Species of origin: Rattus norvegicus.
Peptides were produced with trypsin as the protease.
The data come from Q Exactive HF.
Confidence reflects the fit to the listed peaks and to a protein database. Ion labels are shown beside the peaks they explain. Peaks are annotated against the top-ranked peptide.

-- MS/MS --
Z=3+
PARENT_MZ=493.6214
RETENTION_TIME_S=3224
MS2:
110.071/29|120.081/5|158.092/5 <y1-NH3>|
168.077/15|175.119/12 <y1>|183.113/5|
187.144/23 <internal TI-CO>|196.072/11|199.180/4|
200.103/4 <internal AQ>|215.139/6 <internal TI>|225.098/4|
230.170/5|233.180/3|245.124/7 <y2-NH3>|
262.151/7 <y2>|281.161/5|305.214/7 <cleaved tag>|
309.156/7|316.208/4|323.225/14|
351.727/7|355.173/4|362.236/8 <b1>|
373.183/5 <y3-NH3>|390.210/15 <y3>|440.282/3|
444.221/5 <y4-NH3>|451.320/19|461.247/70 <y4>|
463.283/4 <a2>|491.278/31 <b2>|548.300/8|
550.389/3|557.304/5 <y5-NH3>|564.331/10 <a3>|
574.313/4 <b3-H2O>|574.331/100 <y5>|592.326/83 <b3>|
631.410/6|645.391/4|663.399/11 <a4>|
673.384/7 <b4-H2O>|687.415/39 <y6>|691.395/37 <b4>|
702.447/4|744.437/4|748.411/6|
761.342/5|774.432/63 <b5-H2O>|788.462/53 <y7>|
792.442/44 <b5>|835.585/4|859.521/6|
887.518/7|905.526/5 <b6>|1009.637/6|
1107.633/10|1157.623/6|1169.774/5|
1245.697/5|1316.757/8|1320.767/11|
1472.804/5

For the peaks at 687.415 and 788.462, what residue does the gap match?
A gap of 101.047 fits threonine (T), residue mass 101.048.

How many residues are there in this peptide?
The peptide is 11 residues long.

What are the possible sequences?
[+304.2071]-GETVTILAQSR [99%]

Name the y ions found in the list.
y1, y2, y3, y4, y5, y6 and y7.

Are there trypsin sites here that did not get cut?
Zero.

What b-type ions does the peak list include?
b1, b2, b3, b4, b5 and b6.